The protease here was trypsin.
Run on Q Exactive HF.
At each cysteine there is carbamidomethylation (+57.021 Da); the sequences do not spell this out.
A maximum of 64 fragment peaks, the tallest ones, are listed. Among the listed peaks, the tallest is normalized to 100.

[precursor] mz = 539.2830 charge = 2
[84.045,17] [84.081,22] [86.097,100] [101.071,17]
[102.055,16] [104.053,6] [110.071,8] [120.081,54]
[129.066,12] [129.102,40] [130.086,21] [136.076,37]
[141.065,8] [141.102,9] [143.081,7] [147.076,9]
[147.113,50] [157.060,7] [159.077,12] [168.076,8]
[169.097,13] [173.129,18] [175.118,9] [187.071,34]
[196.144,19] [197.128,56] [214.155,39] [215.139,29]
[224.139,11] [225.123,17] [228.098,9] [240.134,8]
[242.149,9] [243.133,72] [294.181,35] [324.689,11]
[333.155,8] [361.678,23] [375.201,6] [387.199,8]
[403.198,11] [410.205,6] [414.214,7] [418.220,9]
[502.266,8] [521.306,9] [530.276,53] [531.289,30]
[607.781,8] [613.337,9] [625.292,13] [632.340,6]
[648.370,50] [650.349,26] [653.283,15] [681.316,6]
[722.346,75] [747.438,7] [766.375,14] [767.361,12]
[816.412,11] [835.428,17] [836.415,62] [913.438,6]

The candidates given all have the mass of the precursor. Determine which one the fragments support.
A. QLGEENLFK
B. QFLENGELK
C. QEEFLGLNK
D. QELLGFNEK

Answer: A

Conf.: 0.99
Peak labels: y1+ 147.113; y2+ 294.181; y4+ 521.306; y5+ 650.349; y7+ 836.415; b2+ 242.149; y1-H2O+ 129.102; y1-NH3+ 130.086; y5-H2O+ 632.340; b2-H2O+ 224.139; b2-NH3+ 225.123; b4-H2O+ 410.205; b6-H2O+ 653.283; b7-H2O+ 766.375; b7-NH3+ 767.361; b8-H2O+ 913.438; a1+ 101.071; a2+ 214.155; prec-H2O++ 530.276; GE-CO internal 159.077; GE internal 187.071; NLF internal 375.201; immonium E-H2O 84.045; immonium K-NH3 84.081; immonium L/I 86.097; immonium E 102.055; immonium F 120.081